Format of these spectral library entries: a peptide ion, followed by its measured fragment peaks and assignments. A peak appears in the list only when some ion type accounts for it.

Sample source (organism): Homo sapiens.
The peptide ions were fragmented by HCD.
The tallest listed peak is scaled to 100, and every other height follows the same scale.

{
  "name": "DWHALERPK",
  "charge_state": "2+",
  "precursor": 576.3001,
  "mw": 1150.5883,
  "mz_values": [110.071, 129.102, 181.108, 209.102, 244.165, 324.147, 399.231, 400.263, 416.742, 421.161, 425.748, 439.171, 510.205, 510.274, 518.787, 529.307, 642.391, 713.428, 850.481],
  "intensity_values": [48, 4, 8, 21, 6, 8, 8, 6, 8, 8, 67, 31, 6, 7, 10, 11, 56, 100, 8],
  "label": ["imm H", "y1-H2O", "int(HA-CO)", "int(HA)", "y2", "int(WH)", "int(LER)", "y3", "y7-H2O 2+", "b3-H2O", "y7 2+", "b3", "b4", "y8-NH3 2+", "y8 2+", "y4", "y5", "y6", "y7"]
}
Certainty: 0.99